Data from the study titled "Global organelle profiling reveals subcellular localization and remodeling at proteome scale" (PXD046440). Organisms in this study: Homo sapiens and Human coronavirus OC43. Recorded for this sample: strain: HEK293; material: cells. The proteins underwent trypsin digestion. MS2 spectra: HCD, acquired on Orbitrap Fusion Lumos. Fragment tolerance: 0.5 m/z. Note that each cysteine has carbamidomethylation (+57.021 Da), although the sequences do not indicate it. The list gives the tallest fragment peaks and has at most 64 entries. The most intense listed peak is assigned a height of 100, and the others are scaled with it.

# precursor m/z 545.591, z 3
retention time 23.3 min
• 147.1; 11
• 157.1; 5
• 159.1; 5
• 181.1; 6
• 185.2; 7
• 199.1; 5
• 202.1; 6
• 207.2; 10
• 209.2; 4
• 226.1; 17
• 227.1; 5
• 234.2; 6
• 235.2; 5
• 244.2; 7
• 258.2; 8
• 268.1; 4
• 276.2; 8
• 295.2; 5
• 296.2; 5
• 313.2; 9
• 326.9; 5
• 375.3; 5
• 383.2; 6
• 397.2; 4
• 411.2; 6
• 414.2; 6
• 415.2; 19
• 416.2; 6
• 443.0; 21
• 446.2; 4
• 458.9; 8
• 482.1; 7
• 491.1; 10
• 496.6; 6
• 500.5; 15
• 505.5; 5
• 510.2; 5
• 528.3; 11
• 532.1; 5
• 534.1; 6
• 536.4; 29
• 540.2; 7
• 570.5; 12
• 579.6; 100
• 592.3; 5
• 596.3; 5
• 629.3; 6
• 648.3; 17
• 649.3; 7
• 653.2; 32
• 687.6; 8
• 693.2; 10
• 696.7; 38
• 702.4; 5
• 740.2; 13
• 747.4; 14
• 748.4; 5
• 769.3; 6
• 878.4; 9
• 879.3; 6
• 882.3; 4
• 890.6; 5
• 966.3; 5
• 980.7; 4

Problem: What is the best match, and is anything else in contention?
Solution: ENSFSADHVTTAVEK
Conf.: 0.99

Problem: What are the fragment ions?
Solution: y1 at 147.1, b2-H2O at 226.1, b2 at 244.2, y2-H2O at 258.2, y2 at 276.2, b3-H2O at 313.2, y3 at 375.3, y8++ at 443.0, y4 at 446.2, y9++ at 500.5, y11-H2O++ at 570.5, y11++ at 579.6, y6 at 648.3, y6 isotope at 649.3, y12++ at 653.2, y13++ at 696.7, y7 at 747.4, y7 isotope at 748.4

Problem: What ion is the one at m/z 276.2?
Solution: m/z 276.2 is y2: the last 2 residues (EK), charge 1+.

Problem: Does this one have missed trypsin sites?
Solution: None were missed.

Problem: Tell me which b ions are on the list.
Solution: b2.

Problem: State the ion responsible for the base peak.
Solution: The signal at m/z 579.6 is annotated y11++: the last 11 residues (SADHVTTAVEK), charge 2+.